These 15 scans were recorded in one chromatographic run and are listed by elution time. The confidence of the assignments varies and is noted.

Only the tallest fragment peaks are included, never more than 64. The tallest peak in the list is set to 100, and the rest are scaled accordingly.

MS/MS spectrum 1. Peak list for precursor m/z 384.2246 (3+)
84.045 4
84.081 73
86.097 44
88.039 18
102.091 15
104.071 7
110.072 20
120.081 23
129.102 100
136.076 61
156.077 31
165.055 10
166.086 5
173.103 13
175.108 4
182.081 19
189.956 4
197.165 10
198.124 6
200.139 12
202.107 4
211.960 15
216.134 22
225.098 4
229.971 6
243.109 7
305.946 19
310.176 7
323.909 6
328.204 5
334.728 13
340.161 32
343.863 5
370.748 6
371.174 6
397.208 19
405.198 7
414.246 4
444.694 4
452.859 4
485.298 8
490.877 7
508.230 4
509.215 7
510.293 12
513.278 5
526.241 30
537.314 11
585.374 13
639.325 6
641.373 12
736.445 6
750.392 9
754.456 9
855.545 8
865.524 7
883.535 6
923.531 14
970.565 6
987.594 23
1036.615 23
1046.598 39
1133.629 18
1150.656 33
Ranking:
#1 NLREKISKY, 99%
Error: +1.2 ppm; Share of listed intensity explained: 37%; Source protein: MIT domain-containing protein 1 (MITD1, Q8WV92)
Assignments:
mz,ion
84.081,imm(K-NH3)
136.076,imm(Y)
86.097,imm(L/I)
1150.656,prec
1036.615,y8
182.081,y1
397.208,y3
923.531,y7
200.139,a2
641.373,b5
510.293,y4
754.456,b6
485.298,b8(2+)
310.176,y2
736.445,b6-H2O
513.278,b4
414.246,int. REK
84.045,imm(E-H2O)

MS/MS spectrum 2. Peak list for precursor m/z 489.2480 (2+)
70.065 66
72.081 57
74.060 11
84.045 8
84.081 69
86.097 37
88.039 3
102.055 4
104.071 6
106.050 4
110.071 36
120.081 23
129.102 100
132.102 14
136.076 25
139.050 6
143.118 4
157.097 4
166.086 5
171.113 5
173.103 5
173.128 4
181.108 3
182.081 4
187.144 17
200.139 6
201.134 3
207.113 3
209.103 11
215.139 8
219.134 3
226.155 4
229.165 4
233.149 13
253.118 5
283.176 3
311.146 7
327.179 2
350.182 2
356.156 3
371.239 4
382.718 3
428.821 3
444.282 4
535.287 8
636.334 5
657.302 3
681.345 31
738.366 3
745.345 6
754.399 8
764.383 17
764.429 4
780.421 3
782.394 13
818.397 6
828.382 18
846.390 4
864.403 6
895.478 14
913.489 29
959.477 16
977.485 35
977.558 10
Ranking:
#1 HAKGFGM(ox)TL, 90%
Error: +1.4 ppm; Share of listed intensity explained: 40%; Source protein: Cap-specific mRNA (nucleoside-2'-O-)-methyltransferase 1 (CMTR1, Q8N1G2)
Assignments:
mz,ion
84.081,imm(K-NH3)
86.097,imm(L/I)
110.071,imm(H)
977.485,prec
681.345,b7-CH4SO
120.081,imm(F)
828.382,b8-H2O
132.102,y1
782.394,b8-CH4SO
233.149,y2
74.060,imm(T)
209.103,b2
215.139,y2-H2O
745.345,b7
818.397,a8
846.390,b8
181.108,a2
Likely also present: TLKTPGKSF, charge 2, m/z 489.79; its peaks: y1 166.086, y2 253.118, b4 444.282, y5 535.287, y6 636.334, y7 764.429

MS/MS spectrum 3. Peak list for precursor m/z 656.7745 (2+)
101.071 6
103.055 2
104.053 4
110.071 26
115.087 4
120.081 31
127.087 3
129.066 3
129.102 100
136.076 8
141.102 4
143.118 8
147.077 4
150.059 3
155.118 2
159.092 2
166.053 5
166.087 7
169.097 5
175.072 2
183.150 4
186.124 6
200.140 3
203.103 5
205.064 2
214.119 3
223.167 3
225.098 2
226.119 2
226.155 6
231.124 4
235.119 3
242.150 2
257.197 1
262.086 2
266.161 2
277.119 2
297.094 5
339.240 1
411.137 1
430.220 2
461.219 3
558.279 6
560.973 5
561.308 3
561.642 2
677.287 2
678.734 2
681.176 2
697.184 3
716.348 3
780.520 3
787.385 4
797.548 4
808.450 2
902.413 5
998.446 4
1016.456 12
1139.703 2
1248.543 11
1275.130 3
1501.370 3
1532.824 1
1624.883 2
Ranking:
#1 RSWQGTADGGMM(ox), 55%
#2 RSWQGTADGGM(ox)M, 35%
The fragments leave the site open.
Source protein: Scaffold attachment factor B1 (SAFB, Q15424)
Assignments for the first candidate:
mz,ion
1016.456,b10
101.071,imm(Q)
558.279,b4
902.413,b8
297.094,y2
166.053,y1
787.385,b7
104.053,imm(M)
998.446,b10-H2O
716.348,b6
430.220,b3
159.092,imm(W)
411.137,y4

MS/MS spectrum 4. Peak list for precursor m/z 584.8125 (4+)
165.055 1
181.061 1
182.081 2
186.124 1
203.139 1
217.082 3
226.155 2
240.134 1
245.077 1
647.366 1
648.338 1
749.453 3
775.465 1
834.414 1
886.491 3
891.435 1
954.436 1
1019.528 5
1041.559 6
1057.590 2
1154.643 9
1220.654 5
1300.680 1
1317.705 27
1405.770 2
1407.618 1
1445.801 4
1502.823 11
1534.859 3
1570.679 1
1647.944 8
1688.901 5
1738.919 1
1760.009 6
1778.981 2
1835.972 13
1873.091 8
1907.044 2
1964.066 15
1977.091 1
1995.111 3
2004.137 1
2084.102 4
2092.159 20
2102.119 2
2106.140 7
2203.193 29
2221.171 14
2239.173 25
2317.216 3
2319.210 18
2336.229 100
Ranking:
#1 DEKKFWGKYLYEIARRHP, 99%
Error: -0.7 ppm; Share of listed intensity explained: 63%; Source protein: Albumin (ALB, P02769)
Assignments:
mz,ion
2336.229,prec
1317.705,y10
2092.159,y16
1964.066,y15
2221.171,b17
1835.972,y14
1502.823,y12
1154.643,y9
1041.559,y8
1688.901,y13
1019.528,b8
1445.801,y11
2084.102,b16
217.082,a2
749.453,y6
245.077,b2
834.414,b6
186.124,int. GK
1300.680,y10-NH3
891.435,b7
648.338,b5

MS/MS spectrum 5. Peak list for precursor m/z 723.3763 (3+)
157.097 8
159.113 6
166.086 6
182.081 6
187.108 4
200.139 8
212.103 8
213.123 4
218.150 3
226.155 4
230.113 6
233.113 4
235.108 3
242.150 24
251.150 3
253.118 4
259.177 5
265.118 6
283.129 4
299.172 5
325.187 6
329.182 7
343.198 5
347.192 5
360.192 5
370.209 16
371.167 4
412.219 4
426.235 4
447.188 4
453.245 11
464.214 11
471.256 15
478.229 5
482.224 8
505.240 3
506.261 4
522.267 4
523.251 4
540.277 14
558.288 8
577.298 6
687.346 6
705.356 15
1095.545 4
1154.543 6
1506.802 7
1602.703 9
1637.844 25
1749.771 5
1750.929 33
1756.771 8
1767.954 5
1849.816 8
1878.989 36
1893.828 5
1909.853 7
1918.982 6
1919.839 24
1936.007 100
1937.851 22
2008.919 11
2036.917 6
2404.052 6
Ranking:
#1 YAKDVKFGADARALMLQGVD, 90%
Error: -1.2 ppm; Share of listed intensity explained: 38%; Source protein: 60 kDa heat shock protein, mitochondrial (HSPD1, P10809)
Assignments:
mz,ion
1936.007,b18
1878.989,b17
1750.929,b16
1637.844,b15
1506.802,b14
1918.982,b18-NH3
577.298,b5
478.229,b4
343.198,int. KDV
299.172,int. LQG
1095.545,b10
233.113,y2
235.108,b2

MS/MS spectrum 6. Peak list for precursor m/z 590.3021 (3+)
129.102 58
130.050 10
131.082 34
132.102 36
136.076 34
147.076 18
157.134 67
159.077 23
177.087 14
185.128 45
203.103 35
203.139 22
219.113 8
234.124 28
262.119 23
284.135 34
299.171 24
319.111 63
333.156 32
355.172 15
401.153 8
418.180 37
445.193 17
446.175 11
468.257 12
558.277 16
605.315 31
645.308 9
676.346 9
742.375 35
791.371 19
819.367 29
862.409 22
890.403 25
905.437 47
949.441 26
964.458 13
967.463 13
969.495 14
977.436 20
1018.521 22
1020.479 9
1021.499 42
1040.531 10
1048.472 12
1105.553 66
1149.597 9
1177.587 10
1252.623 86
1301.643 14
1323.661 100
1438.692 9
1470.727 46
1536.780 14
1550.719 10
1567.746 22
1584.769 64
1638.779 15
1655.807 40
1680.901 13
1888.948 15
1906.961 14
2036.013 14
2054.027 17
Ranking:
#1 LANFAFSIYHHLAHQ, 99%
Error: -0.0 ppm; Share of listed intensity explained: 55%; Source protein: Alpha-1-antiproteinase (SERPINA1, P34955)
Assignments:
mz,ion
1323.661,y11
1252.623,y10
157.134,a2
1105.553,y9
1584.769,y13
905.437,y7
1470.727,y12
185.128,b2
1655.807,y14
742.375,y6
284.135,y2
136.076,imm(Y)
333.156,int. ANF
605.315,y5
234.124,int. NF-CO
299.171,b3
262.119,int. NF
1018.521,y8
1567.746,y13-NH3
147.076,y1
1638.779,y14-NH3
355.172,y3
1301.643,b11
468.257,y4
130.050,y1-NH3
219.113,int. FA

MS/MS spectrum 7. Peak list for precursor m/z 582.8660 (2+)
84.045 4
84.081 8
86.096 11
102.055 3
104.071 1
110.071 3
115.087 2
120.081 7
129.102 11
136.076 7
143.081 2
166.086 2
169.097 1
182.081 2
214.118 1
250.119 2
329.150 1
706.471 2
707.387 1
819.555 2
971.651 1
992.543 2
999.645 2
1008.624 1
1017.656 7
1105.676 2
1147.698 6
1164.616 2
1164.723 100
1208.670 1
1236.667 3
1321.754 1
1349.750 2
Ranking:
#1 RAILRIIYF, 90%
Error: -0.4 ppm; Share of listed intensity explained: 67%; Source protein: E3 ubiquitin-protein ligase TRIP12 (TRIP12, Q14669)
Assignments:
mz,ion
1164.723,prec
86.096,imm(L/I)
120.081,imm(F)
136.076,imm(Y)
166.086,y1
819.555,b7-NH3
999.645,b8
706.471,b6-NH3
1008.624,y8
329.150,y2
971.651,a8

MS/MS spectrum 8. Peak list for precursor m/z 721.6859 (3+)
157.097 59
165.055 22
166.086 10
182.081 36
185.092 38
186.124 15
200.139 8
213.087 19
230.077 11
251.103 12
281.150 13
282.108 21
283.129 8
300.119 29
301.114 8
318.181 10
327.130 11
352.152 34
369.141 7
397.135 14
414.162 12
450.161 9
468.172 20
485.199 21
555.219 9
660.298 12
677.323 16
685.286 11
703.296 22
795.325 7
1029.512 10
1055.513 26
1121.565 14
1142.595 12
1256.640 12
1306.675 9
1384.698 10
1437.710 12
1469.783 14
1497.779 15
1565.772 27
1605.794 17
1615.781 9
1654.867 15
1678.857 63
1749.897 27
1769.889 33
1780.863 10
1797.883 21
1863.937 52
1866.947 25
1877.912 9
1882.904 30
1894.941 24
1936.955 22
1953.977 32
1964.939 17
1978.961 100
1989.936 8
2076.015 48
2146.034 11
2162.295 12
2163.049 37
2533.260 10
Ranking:
#1 SPDNALQFRLYGKDYNVY, 99%
Error: -3.4 ppm; Share of listed intensity explained: 59%; Source protein: Ectonucleoside triphosphate diphosphohydrolase 1 (ENTPD1, P49961)
Assignments:
mz,ion
1978.961,y16
1678.857,y13
157.097,a2
1863.937,y15
2076.015,y17
185.092,b2
2163.049,prec
182.081,y1
1882.904,b16
300.119,b3
1749.897,y14
1565.772,y12
485.199,b5
282.108,b3-H2O
468.172,b5-NH3
213.087,int. PD
1964.939,b17-NH3
1605.794,b14
186.124,int. GK
397.135,b4-NH3
281.150,y2
1437.710,y11
1142.595,b10
414.162,b4
327.130,int. PDN
230.077,int. DN
1029.512,b9
301.114,int. DNA

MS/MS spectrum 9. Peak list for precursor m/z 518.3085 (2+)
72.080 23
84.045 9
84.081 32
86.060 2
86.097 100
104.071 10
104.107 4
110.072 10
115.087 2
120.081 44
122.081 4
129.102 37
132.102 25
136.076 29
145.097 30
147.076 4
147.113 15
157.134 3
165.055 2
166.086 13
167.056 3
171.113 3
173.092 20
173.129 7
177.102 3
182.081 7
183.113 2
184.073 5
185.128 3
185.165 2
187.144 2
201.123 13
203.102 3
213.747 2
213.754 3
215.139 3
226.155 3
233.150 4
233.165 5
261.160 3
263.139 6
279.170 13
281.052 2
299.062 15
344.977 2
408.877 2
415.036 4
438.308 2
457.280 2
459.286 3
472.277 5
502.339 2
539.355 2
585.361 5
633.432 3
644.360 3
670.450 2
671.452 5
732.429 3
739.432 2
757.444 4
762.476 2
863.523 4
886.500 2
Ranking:
#1 TATEKILFL, 99%
Error: +1.2 ppm; Share of listed intensity explained: 51%; Source protein: MutS protein homolog 5 (MSH5, O43196)
Assignments:
mz,ion
86.097,imm(L/I)
120.081,imm(F)
84.081,imm(K-NH3)
145.097,a2
132.102,y1
173.092,b2
279.170,y2
84.045,imm(E-H2O)
472.277,int. TEKI
757.444,b7
863.523,y7
644.360,b6
633.432,y5
261.160,y2-H2O
502.339,int. KILF
886.500,b8-H2O
739.432,b7-H2O
762.476,y6

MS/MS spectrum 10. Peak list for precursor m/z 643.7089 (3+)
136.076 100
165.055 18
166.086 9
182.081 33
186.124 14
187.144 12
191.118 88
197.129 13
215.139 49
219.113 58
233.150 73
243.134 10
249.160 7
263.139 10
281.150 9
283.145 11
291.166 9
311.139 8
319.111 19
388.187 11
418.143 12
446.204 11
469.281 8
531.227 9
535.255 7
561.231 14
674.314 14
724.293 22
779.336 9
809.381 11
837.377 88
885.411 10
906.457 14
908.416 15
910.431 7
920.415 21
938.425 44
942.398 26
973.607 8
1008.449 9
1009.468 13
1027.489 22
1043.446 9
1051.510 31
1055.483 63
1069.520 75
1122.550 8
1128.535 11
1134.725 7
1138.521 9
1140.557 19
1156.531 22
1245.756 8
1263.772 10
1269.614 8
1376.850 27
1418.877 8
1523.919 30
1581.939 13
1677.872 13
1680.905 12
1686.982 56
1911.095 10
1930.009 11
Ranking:
#1 EIYFIETKKFLLIGKS, 90%
Error: +1.3 ppm; Share of listed intensity explained: 23%; Source protein: Interleukin-7 receptor subunit alpha (IL7R, P16871)
Assignments:
mz,ion
136.076,imm(Y)
1686.982,y14
215.139,a2
1523.919,y13
1376.850,y12
388.187,b3-H2O
1263.772,y11
243.134,b2
291.166,y3
1245.756,y11-H2O
535.255,b4-H2O
1134.725,y10

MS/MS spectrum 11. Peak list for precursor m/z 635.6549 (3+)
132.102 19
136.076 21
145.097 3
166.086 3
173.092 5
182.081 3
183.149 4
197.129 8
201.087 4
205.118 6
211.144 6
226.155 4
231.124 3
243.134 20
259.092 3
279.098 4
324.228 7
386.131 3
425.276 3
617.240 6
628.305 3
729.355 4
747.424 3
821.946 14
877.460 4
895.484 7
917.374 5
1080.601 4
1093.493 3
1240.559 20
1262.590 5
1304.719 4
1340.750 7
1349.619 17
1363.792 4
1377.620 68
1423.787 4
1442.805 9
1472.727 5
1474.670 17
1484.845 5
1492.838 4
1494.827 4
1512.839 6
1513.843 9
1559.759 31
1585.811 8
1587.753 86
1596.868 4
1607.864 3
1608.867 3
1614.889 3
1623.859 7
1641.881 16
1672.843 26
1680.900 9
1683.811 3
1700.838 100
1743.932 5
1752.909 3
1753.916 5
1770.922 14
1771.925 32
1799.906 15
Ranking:
#1 DNRELTYSNFHPLLVS, 99%
Error: +0.0 ppm; Share of listed intensity explained: 66%; Source protein: Lymphocyte antigen 75 (LY75, O60449)
Assignments:
mz,ion
1700.838,b14
1587.753,b13
1377.620,b11
1771.925,y15-H2O
1559.759,a13
1672.843,a14
136.076,imm(Y)
1240.559,b10
243.134,int. EL
1349.619,a11
1474.670,b12
1799.906,b15
324.228,int. PLL
211.144,int. PL
205.118,y2
183.149,int. PL-CO
729.355,b6
1093.493,b9
628.305,b5
1683.811,b14-NH3

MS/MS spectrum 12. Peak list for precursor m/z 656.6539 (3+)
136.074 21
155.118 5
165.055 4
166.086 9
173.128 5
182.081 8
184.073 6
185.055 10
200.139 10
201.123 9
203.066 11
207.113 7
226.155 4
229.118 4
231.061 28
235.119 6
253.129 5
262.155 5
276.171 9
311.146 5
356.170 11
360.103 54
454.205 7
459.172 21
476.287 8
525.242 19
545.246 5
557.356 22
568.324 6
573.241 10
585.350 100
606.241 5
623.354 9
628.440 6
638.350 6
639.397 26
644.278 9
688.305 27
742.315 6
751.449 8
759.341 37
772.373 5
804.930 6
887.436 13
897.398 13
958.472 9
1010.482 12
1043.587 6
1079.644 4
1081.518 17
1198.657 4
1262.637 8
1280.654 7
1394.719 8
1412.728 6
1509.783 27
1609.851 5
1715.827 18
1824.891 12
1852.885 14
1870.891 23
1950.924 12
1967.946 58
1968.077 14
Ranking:
#1 DDEVFKYLAKAYASNHP, 99%
Error: -1.3 ppm; Share of listed intensity explained: 57%; Source protein: Carboxypeptidase D (CPD, O75976)
Assignments:
mz,ion
1967.946,prec
360.103,b3
759.341,y7
231.061,b2
1509.783,y13
688.305,y6
136.074,imm(Y)
459.172,b4
525.242,y5
1715.827,b15
1081.518,b9
1852.885,b16
887.436,y8
897.398,b7
1010.482,b8
1824.891,a16
203.066,a2
200.139,int. AK
201.123,int. EV-CO
276.171,int. FK
958.472,y9
476.287,int. KYLA
1262.637,b11-H2O
1280.654,b11
454.205,y4
235.119,y2-H2O
742.315,y7-NH3
804.930,y14(2+)
606.241,b5
253.129,y2
229.118,int. EV

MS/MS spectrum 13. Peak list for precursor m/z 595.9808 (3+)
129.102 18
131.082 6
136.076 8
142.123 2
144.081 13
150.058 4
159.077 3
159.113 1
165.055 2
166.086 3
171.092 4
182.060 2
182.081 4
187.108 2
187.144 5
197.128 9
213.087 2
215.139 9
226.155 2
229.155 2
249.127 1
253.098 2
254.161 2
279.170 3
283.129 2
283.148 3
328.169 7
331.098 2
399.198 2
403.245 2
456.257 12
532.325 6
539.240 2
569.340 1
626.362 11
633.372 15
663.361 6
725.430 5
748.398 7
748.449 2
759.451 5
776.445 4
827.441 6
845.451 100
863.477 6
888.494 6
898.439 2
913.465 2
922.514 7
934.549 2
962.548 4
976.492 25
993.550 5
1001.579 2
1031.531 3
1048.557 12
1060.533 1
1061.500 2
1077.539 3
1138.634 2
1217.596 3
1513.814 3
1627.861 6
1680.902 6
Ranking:
#1 SANFLDHLYVGIPRPS, 99%
Error: -0.2 ppm; Share of listed intensity explained: 17%; Source protein: T-cell immunomodulatory protein (ITFG1, Q8TB96)
Assignments:
mz,ion
456.257,y4
626.362,y6
136.076,imm(Y)
888.494,y8
1627.861,y14
131.082,a2
725.430,y7
1513.814,y13
159.077,b2
1217.596,b11
1061.500,b9
1138.634,y10
898.439,b8
1001.579,y9
569.340,y5
Likely also present: LTMPDTPRLF, charge 2, m/z 595.82; its peaks: y1 166.086, b2 215.139, y2 279.170, y4 532.325, y5 633.372, y6 748.398, y7 845.451, y8 976.492, y9 1077.539

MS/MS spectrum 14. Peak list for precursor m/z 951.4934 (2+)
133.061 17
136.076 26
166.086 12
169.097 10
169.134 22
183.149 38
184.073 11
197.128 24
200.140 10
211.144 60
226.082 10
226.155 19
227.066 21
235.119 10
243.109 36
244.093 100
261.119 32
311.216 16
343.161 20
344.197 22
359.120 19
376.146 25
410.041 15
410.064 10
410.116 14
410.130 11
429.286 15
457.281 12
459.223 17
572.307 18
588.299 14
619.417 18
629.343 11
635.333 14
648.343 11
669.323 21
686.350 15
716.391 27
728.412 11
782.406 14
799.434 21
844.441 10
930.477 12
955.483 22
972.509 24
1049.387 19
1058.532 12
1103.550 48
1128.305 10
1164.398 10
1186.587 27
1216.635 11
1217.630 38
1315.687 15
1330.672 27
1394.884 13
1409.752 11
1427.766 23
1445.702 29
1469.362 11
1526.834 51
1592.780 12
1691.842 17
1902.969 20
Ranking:
#1 LPVFDNLMQQKLVDQN, 99%
Error: +0.3 ppm; Share of listed intensity explained: 69%; Source protein: Cathepsin D (CTSD, P07339)
Assignments:
mz,ion
244.093,y2-NH3
211.144,b2
1526.834,b13
1103.550,y9
183.149,a2
243.109,y2-H2O
261.119,y2
1445.702,y12
1330.672,y11
716.391,y6
1186.587,b10
376.146,y3
972.509,y8
197.128,int. PV
1427.766,b12
344.197,int. PVF
169.134,int. PV-CO
955.483,y8-NH3
799.434,b7
669.323,b6-NH3
343.161,int. DNL
359.120,y3-NH3
572.307,b5
1691.842,y14
459.223,int. PVFD
133.061,y1
686.350,b6
429.286,a4
588.299,y5
782.406,b7-NH3
1592.780,y13
457.281,b4
930.477,b8
1058.532,b9
1409.752,b12-H2O
1216.635,y10

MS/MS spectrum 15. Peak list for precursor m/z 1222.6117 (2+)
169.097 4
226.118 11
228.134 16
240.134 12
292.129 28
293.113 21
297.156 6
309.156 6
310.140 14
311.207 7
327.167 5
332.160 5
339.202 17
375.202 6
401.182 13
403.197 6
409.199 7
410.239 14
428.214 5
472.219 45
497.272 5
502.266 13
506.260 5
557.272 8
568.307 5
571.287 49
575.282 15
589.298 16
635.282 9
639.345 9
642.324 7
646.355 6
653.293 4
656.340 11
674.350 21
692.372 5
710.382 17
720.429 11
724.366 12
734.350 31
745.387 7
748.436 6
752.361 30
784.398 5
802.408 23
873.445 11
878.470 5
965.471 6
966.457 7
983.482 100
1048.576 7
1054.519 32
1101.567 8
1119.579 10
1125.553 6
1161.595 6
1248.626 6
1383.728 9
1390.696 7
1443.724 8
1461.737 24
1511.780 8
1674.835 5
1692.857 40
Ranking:
#1 YSYPAAVPQALSAAAPAGTTFVQY, 90%
Error: +1.2 ppm; Share of listed intensity explained: 60%; Source protein: RNA-binding protein 38 (RBM38, Q9H0Z9)
Assignments:
mz,ion
983.482,y9
1692.857,y17
1054.519,y10
734.350,b7-H2O
752.361,b7
292.129,y2-H2O
1461.737,b15
293.113,y2-NH3
339.202,int. PAAV
228.134,int. VQ
575.282,int. PAGTTF
410.239,int. PQAL
310.140,y2
724.366,a7
240.134,int. PAA
226.118,int. PQ
635.282,b6-H2O
1443.724,b15-H2O
966.457,y9-NH3
1390.696,b14
297.156,int. PQA
1161.595,b11
403.197,int. YPAA
1125.553,y11
375.202,int. FVQ
1248.626,b12
965.471,y9-H2O
327.167,int. PAGT
497.272,int. PQALS
568.307,int. PQALSA
1674.835,y17-H2O
332.160,int. YPA
428.214,int. PAGTT
169.097,int. PA
653.293,b6

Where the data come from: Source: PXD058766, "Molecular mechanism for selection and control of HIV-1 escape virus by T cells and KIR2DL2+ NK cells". Species in the dataset: Homo sapiens and Human immunodeficiency virus 1. Sample conditions: strain: CD4.221-C*12:02; material: B lymphoblastoid cells; treatment: HIV-1 NL4-3 PolV472A infection; genotype: virus Pol V472A mutant; time: 3 days post infection; extract: HLA class I peptides (W6/32 immunoprecipitation); fraction: even fraction pool. Sample preparation did not include digestion with a protease. The peptides were measured on Q Exactive HF.